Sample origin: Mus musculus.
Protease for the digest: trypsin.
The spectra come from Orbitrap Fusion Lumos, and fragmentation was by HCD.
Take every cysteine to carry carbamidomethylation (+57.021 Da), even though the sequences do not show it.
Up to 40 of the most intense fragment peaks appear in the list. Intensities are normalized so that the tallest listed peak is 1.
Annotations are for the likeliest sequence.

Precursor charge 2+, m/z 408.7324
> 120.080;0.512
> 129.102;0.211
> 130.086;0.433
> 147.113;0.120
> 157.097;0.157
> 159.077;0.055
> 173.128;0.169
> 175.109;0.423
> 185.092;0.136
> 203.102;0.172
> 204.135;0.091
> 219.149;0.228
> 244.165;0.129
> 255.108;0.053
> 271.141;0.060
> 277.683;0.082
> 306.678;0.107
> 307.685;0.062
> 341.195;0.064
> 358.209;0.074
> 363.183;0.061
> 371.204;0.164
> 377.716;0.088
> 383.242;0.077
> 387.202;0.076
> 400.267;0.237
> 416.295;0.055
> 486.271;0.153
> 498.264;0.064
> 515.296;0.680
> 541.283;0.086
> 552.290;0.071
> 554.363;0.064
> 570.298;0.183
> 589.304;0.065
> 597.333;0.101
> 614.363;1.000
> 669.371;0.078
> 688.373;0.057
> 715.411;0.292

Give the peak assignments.
  614.363 y5
  515.296 y4
  130.086 y1-17
  175.109 a2
  715.411 y6
  400.267 y3
  129.102 y1-18
  203.102 b2
  371.204 internal-VDR
  185.092 b2-18
  244.165 y2
  147.113 y1
  597.333 y5-17
  383.242 y3-17
  358.209 y6^2
  498.264 y4-17
  307.685 y5^2

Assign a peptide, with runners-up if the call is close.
{"TTVDRPK": "99%"}

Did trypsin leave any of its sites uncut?
No missed cleavages.

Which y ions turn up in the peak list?
y1, y2, y3, y4, y5 and y6.

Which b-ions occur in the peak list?
b2.

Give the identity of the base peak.
The peak at m/z 614.363 is y5: the last 5 residues (VDRPK), charge 1+.